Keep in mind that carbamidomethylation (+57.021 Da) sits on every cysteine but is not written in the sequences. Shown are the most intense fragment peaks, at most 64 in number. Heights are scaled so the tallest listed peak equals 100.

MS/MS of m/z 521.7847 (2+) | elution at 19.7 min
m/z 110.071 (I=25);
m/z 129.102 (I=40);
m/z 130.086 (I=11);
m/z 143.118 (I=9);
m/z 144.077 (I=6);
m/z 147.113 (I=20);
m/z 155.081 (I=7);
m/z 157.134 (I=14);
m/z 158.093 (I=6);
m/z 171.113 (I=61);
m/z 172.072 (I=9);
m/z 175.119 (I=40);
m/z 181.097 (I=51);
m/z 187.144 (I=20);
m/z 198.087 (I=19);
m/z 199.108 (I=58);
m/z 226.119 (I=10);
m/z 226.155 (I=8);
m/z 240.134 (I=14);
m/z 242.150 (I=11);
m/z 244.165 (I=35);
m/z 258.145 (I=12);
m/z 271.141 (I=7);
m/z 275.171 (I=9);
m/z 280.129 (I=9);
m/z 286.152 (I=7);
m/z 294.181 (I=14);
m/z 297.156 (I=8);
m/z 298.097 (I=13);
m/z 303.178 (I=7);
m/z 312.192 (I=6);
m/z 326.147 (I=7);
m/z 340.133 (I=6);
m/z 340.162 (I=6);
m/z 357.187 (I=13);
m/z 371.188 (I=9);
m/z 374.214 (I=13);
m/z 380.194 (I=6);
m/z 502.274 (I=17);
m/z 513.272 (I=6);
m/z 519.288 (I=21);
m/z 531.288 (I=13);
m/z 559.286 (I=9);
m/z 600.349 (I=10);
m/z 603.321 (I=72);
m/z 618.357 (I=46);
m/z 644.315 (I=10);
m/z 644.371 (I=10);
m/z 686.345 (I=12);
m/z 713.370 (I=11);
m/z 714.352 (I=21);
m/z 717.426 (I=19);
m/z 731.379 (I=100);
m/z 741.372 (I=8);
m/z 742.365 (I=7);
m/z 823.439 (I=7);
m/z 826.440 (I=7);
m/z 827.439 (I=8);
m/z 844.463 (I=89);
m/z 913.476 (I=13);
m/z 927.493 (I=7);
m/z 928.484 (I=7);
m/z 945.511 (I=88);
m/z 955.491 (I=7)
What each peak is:
y_1: 175.119
y_2: 303.178
y_3: 374.214
y_4: 502.274
y_5: 603.321
y_6: 731.379
y_7: 844.463
y_8: 945.511
b_2: 199.108
b_3: 312.192
y_1-NH3: 158.093
y_2-NH3: 286.152
y_3-NH3: 357.187
y_6-H2O: 713.370
y_6-NH3: 714.352
y_7-NH3: 827.439
y_8-H2O: 927.493
y_8-NH3: 928.484
b_2-H2O: 181.097
b_3-H2O: 294.181
a_2: 171.113
prec-NH3²⁺: 513.272
int(IQ): 242.150
Peptide call: PTIQTQAQR
Confidence in the match: 0.99
Not ruled out: none found
Formula: C43H75N15O15; Theoretical neutral mass: 1041.5567 Da; Bonds covered: 8 of 8; Residues whose order the peaks leave open: none

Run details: The sample under study is from Homo sapiens. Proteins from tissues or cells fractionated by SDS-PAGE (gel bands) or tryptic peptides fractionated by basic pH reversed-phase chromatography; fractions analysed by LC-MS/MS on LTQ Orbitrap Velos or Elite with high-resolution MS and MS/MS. Sample conditions: clinical group: histologically normal; time: adult; material: testis; extract: basic reversed-phase peptide fractionation; method: basic reversed-phase fractionation, LTQ Orbitrap Elite; fraction: 17. Fragmented by HCD.